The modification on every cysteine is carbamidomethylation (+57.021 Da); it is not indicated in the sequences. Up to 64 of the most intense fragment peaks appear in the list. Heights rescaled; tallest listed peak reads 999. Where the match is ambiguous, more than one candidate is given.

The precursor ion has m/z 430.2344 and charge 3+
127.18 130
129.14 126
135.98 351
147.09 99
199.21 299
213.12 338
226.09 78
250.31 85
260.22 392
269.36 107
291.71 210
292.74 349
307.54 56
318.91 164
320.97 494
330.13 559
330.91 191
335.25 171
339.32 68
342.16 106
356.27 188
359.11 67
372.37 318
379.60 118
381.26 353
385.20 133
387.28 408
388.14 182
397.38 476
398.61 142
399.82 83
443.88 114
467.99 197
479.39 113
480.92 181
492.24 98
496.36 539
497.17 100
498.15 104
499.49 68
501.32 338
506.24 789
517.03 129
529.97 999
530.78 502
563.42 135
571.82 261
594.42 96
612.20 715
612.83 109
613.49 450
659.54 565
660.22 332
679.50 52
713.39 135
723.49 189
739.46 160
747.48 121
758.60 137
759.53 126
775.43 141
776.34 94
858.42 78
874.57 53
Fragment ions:
m/z 129.14: y1-H2O
m/z 135.98: immonium Y
m/z 147.09: y1
m/z 199.21: y3++
m/z 213.12: b2-H2O
m/z 260.22: y2
m/z 330.13: y5++
m/z 385.20: b4-H2O
m/z 387.28: y10+++
m/z 397.38: y3 or b7++
m/z 443.88: y7++
m/z 479.39: y4-NH3
m/z 496.36: y4
m/z 497.17: y4 isotope
m/z 501.32: y8++
m/z 529.97: y9++
m/z 659.54: y5
m/z 758.60: y6
m/z 775.43: b7-H2O
m/z 874.57: b8-H2O
ID: ETGDKVYVHLK
ID confidence: high, 99%
Mods: none | Calculated mass: 1287.6823 Da | Bonds covered: 10 of 10 | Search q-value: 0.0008 | From protein: Ceruloplasmin (CP, P00450) | Protein positions: 100-110 | Protein's organism: Homo sapiens

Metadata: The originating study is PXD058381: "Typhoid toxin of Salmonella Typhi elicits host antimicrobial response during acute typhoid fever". The analysed material came from Homo sapiens. Sample details: material: blood plasma, immunodepleted of 14 abundant proteins. The proteins underwent trypsin digestion. The mass spectrometer used was LTQ Orbitrap Elite, with CID as the fragmentation method. Fragments were measured at unit resolution, so match them within 0.5 m/z.